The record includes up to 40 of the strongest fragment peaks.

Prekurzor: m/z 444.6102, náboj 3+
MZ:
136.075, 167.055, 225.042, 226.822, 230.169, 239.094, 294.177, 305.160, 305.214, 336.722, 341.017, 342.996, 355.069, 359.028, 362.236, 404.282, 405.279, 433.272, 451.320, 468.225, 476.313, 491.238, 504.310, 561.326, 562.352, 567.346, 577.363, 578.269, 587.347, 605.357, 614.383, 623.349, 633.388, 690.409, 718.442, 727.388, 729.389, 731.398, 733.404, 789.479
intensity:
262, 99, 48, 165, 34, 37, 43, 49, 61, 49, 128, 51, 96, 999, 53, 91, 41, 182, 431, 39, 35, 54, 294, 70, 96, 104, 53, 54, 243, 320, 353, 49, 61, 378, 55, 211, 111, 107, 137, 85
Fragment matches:
451.320 → y1 +K(+304.21)
614.383 → y2 +Y
362.236 → b1 +(+304.21)-G
433.272 → b2 +A
504.310 → b3 +A
605.357 → b4 +T
718.442 → b5 +L
587.347 → b4-H2O
405.279 → a2
476.313 → a3
577.363 → a4
136.075 → immonium Y
305.214 → intact tag
Likeliest peptide: (+304.21)-GAATLYK(+304.21)
Probability: 99%
Mods: a TMTpro tag on the N-terminus and a TMTpro tag on K7; Formula: C49[13C]14H104N10[15N]4O16; Precursor error: -1.4 ppm; Backbone bonds with an ion: 6 of 6; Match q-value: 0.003; Precursor neutral mass: 1330.809 Da; Stretches of unproven order: none

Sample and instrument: The digest was prepared with trypsin. Instrument used: Orbitrap Fusion Lumos.